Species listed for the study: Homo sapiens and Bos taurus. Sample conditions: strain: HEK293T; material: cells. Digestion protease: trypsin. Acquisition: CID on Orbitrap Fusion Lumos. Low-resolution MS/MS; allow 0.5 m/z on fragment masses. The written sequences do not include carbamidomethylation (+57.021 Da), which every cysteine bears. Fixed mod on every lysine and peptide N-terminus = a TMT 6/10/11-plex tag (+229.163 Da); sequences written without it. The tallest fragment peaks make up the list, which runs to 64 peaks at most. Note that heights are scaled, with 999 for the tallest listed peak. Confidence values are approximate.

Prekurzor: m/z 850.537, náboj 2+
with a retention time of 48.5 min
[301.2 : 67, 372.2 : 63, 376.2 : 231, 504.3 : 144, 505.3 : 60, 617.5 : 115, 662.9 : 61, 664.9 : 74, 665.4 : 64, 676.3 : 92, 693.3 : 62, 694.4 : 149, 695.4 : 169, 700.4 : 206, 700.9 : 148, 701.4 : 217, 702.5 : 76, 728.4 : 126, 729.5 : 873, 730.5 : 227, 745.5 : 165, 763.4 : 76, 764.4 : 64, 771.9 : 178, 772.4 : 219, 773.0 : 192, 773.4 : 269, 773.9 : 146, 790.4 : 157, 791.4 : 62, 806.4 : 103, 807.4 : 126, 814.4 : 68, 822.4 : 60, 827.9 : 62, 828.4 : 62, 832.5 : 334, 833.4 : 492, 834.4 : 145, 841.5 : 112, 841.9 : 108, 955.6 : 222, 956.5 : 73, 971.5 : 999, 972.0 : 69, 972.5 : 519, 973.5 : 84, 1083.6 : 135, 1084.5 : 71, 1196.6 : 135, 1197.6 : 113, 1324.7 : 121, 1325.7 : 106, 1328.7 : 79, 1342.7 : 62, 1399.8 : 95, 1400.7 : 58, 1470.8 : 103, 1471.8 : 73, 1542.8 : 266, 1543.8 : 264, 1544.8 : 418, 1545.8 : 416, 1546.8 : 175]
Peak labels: b(1)+ = 301.2, b(2)+ = 372.2, y(1)+ = 376.2, y(2)+ = 504.3, y(2)+ iso1 = 505.3, y(3)+ = 617.5, b(8)++ = 662.9, y(7)++ = 664.9, y(8)++ = 700.4, a(3)+ = 701.4, y(4)-NH3+ = 728.4, b(3)+ = 729.5, b(3)+ iso1 = 730.5, y(4)+ = 745.5, parent-H2O++ = 841.5, b(5)+ = 955.6, b(5)+ iso1 = 956.5, y(6)+ = 971.5, b(6)+ = 1083.6, b(6)+ iso1 = 1084.5, b(7)+ = 1196.6, b(7)+ iso1 = 1197.6, b(8)+ = 1324.7, b(8)+ iso1 = 1325.7, y(7)+ = 1328.7, y(8)+ = 1399.8, y(8)+ iso1 = 1400.7
Leading candidate: AAKPEQIQK
Estimated probability: 0.99
Mods: only the fixed ones
Molecular formula: C68[13C]12H137N16[15N]3O20
Bond coverage: 7 of 8
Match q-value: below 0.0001